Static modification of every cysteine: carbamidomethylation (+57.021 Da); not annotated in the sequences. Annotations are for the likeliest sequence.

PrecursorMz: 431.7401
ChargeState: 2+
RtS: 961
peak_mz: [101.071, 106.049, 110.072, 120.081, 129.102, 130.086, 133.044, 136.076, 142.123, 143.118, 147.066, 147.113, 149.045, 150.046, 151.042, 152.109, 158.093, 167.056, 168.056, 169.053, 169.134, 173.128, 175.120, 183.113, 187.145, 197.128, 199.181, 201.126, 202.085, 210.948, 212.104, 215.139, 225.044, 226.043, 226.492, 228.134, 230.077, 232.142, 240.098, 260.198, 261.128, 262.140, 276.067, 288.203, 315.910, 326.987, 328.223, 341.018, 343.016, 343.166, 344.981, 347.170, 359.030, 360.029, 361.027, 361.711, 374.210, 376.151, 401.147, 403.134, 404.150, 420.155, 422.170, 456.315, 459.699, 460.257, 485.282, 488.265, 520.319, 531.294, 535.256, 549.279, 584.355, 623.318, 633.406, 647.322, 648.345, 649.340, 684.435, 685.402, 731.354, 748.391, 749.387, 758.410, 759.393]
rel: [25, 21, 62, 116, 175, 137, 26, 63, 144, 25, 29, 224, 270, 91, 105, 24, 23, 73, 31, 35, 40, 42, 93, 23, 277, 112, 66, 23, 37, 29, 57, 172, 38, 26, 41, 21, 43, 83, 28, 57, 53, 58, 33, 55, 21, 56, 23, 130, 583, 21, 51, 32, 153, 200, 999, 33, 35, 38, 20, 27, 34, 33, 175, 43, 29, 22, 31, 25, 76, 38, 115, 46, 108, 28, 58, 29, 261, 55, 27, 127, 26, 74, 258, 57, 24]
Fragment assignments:
147.113	y1 +K
262.140	y2 +D
422.170	y3 +C
535.256	y4 +I
648.345	y5 +L
749.387	y6 +T
215.139	b2 +IT
328.223	b3 +L
129.102	y1-H2O
130.086	y1-NH3
197.128	b2-H2O
187.145	a2
133.044	Imm-C(cam)
Interpretation: ITLICDK [very strong]
Modified residues: only the fixed ones | Molecular formula: C37H67N9O12S | Matched intensity: 27% | Cleavages seen: 6 of 6 | Protein: Protein DIA2 (DIA2, Q08496) | Organism: Saccharomyces cerevisiae | Precursor neutral mass: 861.466 Da

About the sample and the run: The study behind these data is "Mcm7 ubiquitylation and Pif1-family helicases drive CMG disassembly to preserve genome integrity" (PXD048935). Sample source (organism): Saccharomyces cerevisiae. enzyme=trypsin. For these measurements the instrument was Orbitrap Exploris 480.